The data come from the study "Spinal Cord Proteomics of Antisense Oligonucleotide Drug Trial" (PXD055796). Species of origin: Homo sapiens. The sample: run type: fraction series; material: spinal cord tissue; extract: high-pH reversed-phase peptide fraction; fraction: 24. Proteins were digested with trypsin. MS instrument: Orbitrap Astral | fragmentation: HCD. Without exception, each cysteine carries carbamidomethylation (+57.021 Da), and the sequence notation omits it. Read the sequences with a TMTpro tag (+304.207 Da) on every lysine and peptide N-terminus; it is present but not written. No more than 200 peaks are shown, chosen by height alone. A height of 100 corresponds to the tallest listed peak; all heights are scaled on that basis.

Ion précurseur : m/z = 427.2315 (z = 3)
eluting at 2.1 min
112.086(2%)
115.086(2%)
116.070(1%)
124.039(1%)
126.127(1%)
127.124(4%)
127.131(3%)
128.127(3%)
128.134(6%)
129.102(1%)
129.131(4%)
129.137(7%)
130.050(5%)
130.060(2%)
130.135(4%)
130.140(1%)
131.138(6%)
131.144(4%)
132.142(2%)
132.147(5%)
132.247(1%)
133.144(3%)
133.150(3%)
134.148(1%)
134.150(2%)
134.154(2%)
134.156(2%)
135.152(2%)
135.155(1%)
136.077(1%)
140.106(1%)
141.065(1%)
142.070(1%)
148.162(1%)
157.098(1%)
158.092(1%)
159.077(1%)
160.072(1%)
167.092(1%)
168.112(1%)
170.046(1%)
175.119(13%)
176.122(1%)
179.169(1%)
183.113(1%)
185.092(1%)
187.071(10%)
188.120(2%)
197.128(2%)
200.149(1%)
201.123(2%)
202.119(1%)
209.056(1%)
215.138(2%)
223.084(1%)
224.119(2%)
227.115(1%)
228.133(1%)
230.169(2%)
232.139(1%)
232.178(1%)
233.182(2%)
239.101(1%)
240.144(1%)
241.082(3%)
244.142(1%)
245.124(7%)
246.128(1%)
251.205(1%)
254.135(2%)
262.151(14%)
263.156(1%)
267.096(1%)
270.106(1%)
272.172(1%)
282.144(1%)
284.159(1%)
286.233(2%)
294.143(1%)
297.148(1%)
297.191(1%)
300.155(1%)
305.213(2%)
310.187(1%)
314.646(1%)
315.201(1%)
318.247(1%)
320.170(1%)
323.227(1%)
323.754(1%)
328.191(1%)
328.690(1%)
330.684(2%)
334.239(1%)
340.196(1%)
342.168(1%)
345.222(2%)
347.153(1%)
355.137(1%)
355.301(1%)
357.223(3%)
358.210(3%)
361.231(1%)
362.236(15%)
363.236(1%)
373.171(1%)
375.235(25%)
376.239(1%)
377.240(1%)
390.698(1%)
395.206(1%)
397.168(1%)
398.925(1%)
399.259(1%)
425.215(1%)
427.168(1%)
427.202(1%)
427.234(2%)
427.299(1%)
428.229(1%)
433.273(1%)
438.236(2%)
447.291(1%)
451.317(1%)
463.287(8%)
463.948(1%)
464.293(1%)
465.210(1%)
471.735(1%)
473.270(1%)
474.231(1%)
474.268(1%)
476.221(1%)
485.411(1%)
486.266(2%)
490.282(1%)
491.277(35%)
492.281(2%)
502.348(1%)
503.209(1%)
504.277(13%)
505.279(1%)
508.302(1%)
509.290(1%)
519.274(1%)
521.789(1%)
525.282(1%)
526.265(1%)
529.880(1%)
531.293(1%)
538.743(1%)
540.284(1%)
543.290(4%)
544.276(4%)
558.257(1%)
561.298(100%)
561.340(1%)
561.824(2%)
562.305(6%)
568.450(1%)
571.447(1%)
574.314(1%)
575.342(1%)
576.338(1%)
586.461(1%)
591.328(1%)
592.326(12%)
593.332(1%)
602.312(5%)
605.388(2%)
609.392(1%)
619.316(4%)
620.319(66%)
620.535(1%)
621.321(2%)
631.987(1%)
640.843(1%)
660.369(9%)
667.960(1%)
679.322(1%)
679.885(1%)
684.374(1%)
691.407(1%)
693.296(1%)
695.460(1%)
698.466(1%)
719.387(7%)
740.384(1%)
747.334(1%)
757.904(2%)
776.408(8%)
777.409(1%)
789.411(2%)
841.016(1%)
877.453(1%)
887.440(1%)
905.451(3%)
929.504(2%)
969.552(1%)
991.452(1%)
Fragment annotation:
561.30,y5
620.32,b3
491.28,b2
375.24,y3
362.24,b1
262.15,y2
504.28,y4
175.12,y1
592.33,a3
187.07,internal-GE
660.37,y6
463.29,a2
776.41,b5
719.39,b4
245.12,y2-NH3
129.14,reporter ion
131.14,reporter ion
128.13,reporter ion
562.31,y5 isotope
602.31,b3-H2O
132.15,reporter ion
130.14,reporter ion
544.28,y5-NH3
543.29,y5-H2O
131.14,reporter ion
129.13,reporter ion
127.12,reporter ion
357.22,y3-H2O
358.21,y3-NH3
133.14,reporter ion
128.13,reporter ion
127.13,reporter ion
133.15,reporter ion
905.45,b6
201.12,internal-LS
134.15,reporter ion
492.28,b2 isotope
621.32,b3 isotope
486.27,y4-H2O
427.23,precursor^3+
132.14,reporter ion
135.15,reporter ion
789.41,y7
188.12,y3^2+
305.21,tag ion
134.16,reporter ion
112.09,imm. R-NH3
134.15,reporter ion
330.68,y6^2+
159.08,internal-GE-CO
134.15,reporter ion
130.14,reporter ion
593.33,a3 isotope
183.11,internal-LS-H2O
505.28,y4 isotope
300.16,internal-GEL
158.09,y1-NH3
246.13,y2-NH3 isotope
157.10,internal-VG
126.13,reporter ion
777.41,b5 isotope
135.16,reporter ion
334.24,a1
877.45,a6
376.24,y3 isotope
176.12,y1 isotope
129.10,internal-VG-CO
244.14,y2-H2O
464.29,a2 isotope
282.14,internal-GEL-H2O
473.27,b2-H2O
395.21,y7^2+
263.16,y2 isotope
363.24,b1 isotope
887.44,b6-H2O
Plausible peptides:
1) GEEVGELSR (very strong)
Calculated monoisotopic mass: 1278.6740 Da
Mass error: -1.1 ppm
Share of listed intensity explained: 81%
Backbone bonds with an ion: 8 of 8
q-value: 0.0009
Source protein: 2',3'-cyclic-nucleotide 3'-phosphodiesterase (CNP, P09543)
Species: Homo sapiens